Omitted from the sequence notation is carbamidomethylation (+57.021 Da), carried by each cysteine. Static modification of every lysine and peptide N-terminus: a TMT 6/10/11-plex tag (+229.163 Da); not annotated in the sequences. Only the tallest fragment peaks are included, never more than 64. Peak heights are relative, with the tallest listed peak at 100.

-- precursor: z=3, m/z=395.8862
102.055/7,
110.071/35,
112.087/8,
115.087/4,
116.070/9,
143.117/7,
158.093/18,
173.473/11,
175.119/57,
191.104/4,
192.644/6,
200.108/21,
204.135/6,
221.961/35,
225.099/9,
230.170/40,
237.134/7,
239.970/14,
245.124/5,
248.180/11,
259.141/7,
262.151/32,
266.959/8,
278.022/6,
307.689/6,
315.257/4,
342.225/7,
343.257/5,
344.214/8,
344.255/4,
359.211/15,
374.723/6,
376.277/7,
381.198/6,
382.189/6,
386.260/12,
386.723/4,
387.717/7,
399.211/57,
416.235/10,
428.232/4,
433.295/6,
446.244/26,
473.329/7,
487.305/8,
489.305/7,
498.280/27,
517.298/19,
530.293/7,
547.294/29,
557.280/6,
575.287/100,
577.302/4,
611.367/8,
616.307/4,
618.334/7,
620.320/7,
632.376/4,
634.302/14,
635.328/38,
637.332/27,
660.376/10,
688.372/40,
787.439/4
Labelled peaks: 175.119: y1 +R; 262.151: y2 +S; 399.211: y3 +H; 200.108: y3++; 498.280: y4 +V; 611.367: y5 +L; 359.211: b1 +E; 446.244: b2 +S; 575.287: b3 +E; 688.372: b4 +L; 787.439: b5 +V; 158.093: y1-NH3; 245.124: y2-NH3; 381.198: y3-H2O; 382.189: y3-NH3; 191.104: y3-H2O++; 428.232: b2-H2O; 557.280: b3-H2O; 547.294: a3; 660.376: a4; 225.099: internal HS; 237.134: internal VH; 102.055: imm E; 110.071: imm H; 112.087: imm R-NH3; 230.170: cleaved tag
Best candidate: ESELVHSR (0.99)
PTMs: only the fixed ones | Elemental formula: C47[13C]4H85N14[15N]O17 | Calculated mass: 1184.6352 Da | Mass error: +1.3 ppm | Bond coverage: 7 of 7 | Observed mass: 1184.637 Da | Order not shown by the fragments: none

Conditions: Sample from Chlamydomonas reinhardtii. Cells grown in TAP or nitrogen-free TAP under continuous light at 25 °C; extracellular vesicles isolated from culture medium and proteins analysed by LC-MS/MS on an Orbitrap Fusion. Sample conditions: material: extracellular vesicles from culture medium. Protease used: trypsin. Mass spectrometer Orbitrap Fusion, fragmentation HCD.